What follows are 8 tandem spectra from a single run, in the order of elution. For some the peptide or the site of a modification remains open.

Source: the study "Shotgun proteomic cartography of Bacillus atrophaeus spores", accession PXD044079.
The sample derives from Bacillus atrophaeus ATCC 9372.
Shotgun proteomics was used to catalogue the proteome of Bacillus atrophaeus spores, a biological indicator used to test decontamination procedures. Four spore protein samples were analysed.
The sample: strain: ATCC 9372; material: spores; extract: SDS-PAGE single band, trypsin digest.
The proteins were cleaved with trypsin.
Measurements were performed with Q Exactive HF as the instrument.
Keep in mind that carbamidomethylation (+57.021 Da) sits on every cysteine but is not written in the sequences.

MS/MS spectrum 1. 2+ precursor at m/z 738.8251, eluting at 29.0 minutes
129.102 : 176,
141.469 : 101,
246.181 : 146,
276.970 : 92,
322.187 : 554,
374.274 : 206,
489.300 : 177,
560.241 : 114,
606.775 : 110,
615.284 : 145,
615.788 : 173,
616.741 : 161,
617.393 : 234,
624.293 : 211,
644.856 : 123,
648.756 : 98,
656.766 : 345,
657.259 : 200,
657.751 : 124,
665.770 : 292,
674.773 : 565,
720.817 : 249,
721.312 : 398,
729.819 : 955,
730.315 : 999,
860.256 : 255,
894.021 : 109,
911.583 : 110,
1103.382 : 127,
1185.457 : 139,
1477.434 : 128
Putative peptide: NDQYWDKDKVK, carrying a calcium ion in place of two protons (+37.947 Da) at an undetermined site, 0.90
Assigned peaks: y2 (246.181); y3 (374.274); y4 (489.300); y5 (617.393); b6 (860.256); b8 (1103.382); b10^2+ (665.770); y1-18 (129.102); b10-18^2+ (656.766); b10-17^2+ (657.259); prec-18^2+ (729.819); prec-17^2+ (730.315)

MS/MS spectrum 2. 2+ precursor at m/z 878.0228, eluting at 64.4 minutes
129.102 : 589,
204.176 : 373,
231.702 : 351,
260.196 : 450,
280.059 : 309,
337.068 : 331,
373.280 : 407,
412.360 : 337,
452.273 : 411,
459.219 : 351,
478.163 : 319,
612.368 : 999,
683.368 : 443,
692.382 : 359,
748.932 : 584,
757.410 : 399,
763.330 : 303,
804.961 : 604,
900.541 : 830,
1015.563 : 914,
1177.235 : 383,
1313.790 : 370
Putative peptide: KLAEGIKN(+0.98)GVGNSILIK, 0.90
Molecular formula: C78H139N21O24
Residues the ladder does not order: K1-E4, G5-I6, G9-I14
Assigned peaks: y2 (260.196); y3 (373.280); y9 (900.541); y10 (1015.563); y13 (1313.790); b6 (612.368); b16^2+ (804.961); y1-18 (129.102); y15-17^2+ (748.932); b14-17^2+ (683.368)

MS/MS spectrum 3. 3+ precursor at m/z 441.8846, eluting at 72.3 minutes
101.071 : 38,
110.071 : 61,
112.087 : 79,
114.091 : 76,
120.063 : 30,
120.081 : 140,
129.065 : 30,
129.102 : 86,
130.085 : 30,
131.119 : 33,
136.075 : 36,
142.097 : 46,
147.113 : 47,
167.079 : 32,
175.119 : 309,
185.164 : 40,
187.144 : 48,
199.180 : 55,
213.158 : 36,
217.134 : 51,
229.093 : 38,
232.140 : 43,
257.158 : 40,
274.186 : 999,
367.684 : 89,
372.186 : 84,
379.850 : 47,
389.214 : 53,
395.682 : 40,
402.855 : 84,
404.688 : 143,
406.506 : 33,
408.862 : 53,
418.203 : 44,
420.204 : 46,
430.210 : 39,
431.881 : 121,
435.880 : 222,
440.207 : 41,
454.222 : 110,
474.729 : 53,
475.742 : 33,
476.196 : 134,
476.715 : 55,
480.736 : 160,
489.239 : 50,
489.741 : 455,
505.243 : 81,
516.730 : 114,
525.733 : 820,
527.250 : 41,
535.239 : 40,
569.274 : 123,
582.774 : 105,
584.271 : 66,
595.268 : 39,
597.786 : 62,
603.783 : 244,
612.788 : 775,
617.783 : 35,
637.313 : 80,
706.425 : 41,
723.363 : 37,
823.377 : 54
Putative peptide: unassigned

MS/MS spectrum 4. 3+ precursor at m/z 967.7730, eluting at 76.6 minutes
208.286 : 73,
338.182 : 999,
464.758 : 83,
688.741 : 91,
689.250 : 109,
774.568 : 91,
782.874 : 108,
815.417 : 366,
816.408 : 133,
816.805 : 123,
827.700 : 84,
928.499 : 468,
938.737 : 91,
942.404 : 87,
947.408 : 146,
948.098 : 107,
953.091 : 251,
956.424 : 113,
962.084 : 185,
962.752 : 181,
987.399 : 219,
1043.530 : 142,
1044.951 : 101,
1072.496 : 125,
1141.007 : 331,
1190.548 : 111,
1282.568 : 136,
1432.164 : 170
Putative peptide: GMMTTVHSYTNDQQILDLPHKDYR + a potassium ion in place of a proton (+37.956 Da) (site open), 0.40; else none of these, 0.60
Assigned peaks: y2 (338.182); y6 (815.417); y7 (928.499); y7^2+ (464.758); y8 (1043.530); y17^2+ (1072.496); y18^2+ (1141.007); y19^2+ (1190.548); b12^2+ (688.741); b14^2+ (816.805); b17^2+ (987.399); b22^2+ (1282.568); prec-17^3+ (962.084)

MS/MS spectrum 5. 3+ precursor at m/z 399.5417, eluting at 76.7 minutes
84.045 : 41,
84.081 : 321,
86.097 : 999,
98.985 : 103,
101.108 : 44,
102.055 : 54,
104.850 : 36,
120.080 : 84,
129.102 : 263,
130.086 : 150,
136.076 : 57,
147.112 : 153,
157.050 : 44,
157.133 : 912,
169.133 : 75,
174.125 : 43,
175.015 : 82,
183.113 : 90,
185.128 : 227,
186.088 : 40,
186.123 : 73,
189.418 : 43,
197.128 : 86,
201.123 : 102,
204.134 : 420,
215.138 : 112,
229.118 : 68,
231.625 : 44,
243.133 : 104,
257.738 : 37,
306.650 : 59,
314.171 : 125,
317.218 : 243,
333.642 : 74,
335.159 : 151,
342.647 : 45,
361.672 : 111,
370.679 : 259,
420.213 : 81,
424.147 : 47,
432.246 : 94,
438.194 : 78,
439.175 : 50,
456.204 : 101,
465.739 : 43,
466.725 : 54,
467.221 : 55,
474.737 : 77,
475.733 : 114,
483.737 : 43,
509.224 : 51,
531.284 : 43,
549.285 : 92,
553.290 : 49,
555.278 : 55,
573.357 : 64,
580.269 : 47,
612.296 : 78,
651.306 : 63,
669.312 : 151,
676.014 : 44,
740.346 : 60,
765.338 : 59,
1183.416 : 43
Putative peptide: ALEVATGVDLGK with an aluminium ion in place of three protons (+23.958 Da); the site is not settled, 0.90
Assigned peaks: y1 (147.112); y2 (204.134); y3 (317.218); y4 (456.204); y5 (555.278); y6 (612.296); y6^2+ (306.650); b2 (185.128); b3 (314.171); y1-18 (129.102); y1-17 (130.086); y2-18 (186.123); y4-18 (438.194); y4-17 (439.175); a2 (157.133); internal EV-28 (201.123); internal LE-28 (215.138); internal EV (229.118); internal LE (243.133); immonium E-18 (84.045); immonium K-17 (84.081); immonium L/I (86.097); immonium K (101.108); immonium E (102.055)

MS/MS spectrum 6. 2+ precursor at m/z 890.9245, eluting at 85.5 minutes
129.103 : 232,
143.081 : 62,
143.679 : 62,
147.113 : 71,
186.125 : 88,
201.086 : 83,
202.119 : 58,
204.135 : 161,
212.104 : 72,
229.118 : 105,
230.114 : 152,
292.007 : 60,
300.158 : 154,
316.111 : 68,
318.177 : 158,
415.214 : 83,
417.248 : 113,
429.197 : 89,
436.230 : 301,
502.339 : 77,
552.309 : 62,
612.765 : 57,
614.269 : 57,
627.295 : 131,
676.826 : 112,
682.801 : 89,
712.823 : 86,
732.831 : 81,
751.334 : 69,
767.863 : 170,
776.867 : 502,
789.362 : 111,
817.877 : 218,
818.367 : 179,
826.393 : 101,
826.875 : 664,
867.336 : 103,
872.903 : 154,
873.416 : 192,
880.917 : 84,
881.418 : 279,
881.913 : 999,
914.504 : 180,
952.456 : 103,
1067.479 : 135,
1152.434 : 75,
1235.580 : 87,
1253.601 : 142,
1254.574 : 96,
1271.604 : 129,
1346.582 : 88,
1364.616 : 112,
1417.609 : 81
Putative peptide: LDAEVSVDGNNLVVNGK with a calcium ion in place of two protons (+37.947 Da) (unlocalised), 0.90
Assigned peaks: y1 (147.113); y2 (204.135); y3 (318.177); y4 (417.248); y9 (914.504); y10 (1067.479); y12^2+ (627.295); y13^2+ (676.826); y15^2+ (776.867); b2 (229.118); b3 (300.158); b4 (429.197); b8 (867.336); b11 (1152.434); b13 (1364.616); y1-18 (129.103); y2-18 (186.125); y12-18 (1235.580); y14-17^2+ (732.831); y15-18^2+ (767.863); b13-18 (1346.582); prec-18^2+ (881.913); internal AE (201.086)

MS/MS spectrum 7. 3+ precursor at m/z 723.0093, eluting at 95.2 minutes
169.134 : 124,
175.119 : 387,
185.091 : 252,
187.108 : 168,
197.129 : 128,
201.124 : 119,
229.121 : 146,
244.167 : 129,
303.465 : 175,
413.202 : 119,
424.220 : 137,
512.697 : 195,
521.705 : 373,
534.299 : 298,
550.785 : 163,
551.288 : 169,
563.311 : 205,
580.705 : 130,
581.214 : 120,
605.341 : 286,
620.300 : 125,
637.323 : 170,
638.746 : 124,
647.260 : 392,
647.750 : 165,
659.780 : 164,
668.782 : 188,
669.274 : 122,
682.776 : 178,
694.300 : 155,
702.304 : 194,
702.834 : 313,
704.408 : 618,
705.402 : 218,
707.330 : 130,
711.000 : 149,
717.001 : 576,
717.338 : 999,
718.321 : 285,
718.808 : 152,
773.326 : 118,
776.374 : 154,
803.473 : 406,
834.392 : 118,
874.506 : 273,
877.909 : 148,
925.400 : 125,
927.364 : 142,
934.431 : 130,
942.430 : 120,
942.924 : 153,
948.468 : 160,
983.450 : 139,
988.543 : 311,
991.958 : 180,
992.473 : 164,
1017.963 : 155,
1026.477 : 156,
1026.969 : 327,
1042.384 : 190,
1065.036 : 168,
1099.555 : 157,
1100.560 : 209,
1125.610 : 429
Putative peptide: PSVESFELDHNAVVAPYVR with a calcium ion in place of two protons (+37.947 Da); the site is not settled, 0.90
Assigned peaks: y1 (175.119); y4 (534.299); y5 (605.341); y6 (704.408); y7 (803.473); y8 (874.506); y9 (988.543); y10 (1125.610); y10^2+ (563.311); y14^2+ (834.392); y15^2+ (877.909); y16^2+ (942.430); y17^2+ (991.958); b2 (185.091); b4 (413.202); b8 (927.364); b9 (1042.384); b11^2+ (647.260); b12^2+ (682.776); y17-17^2+ (983.450); y18-18^2+ (1026.477); y18-17^2+ (1026.969); b11-17^2+ (638.746); b14-17^2+ (773.326); prec-18^3+ (717.001); prec-17^3+ (717.338); internal SV (187.108); y16^2+ 13C (942.924)

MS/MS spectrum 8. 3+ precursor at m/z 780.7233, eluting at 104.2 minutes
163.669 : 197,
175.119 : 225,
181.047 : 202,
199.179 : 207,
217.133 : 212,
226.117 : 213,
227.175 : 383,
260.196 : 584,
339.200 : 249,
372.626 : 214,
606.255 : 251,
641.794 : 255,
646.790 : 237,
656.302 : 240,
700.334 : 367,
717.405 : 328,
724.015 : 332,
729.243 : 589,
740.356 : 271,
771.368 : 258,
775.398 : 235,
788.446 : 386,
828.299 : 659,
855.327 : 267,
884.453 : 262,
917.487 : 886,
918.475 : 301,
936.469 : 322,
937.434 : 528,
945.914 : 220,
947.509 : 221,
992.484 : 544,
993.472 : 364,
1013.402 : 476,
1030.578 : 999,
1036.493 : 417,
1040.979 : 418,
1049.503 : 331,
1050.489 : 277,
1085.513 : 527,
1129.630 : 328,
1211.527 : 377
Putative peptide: GLWSEEEETKVIEAAKEEIK, carrying a sodium ion in place of a proton (+21.982 Da) at an undetermined site, 0.40; else none of these, 0.60
Assigned peaks: y2 (260.196); y6 (717.405); y7 (788.446); y8 (917.487); y9 (1030.578); y10 (1129.630); y15^2+ (884.453); y17^2+ (992.484); y18^2+ (1085.513); y18^3+ (724.015); b10 (1211.527); b10^2+ (606.255); b18^2+ (1040.979); b11-18^2+ (646.790)